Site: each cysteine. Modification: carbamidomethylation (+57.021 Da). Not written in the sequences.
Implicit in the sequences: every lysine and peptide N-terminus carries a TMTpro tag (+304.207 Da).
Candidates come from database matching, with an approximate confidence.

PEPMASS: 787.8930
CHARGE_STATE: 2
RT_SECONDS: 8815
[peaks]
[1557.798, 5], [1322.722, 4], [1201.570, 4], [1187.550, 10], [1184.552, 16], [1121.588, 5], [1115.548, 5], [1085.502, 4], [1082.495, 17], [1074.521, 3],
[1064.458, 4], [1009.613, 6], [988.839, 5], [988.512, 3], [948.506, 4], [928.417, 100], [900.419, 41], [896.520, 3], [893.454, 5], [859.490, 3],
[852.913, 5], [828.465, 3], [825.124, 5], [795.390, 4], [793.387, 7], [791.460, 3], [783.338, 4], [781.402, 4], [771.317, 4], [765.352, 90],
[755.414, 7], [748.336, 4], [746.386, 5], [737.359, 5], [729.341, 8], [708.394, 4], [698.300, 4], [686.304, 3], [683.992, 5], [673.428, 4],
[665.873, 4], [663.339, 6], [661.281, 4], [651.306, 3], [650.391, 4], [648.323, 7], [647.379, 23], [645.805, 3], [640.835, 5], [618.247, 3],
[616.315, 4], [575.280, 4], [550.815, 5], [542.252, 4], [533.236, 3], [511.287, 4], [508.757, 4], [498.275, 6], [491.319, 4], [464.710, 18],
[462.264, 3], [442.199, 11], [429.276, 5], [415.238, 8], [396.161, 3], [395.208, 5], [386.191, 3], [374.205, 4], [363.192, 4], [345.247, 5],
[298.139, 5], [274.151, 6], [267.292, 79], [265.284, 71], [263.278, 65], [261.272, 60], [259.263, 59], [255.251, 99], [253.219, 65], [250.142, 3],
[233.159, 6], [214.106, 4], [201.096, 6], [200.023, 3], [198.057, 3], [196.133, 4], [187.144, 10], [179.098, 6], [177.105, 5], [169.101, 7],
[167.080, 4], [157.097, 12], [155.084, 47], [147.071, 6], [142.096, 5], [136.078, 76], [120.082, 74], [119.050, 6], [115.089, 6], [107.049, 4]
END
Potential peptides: no reliable match
Measured neutral mass: 1573.771 Da

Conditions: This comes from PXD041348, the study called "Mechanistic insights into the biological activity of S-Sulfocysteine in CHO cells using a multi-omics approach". Species of origin: Cricetulus griseus. Sample details: run type: fraction series; strain: CHO-K1 GS; material: cells; extract: tryptic peptides, high pH reversed-phase fraction; fraction: fraction 2. The enzyme used for digestion was trypsin. Mass spectrometer used: timsTOF Pro.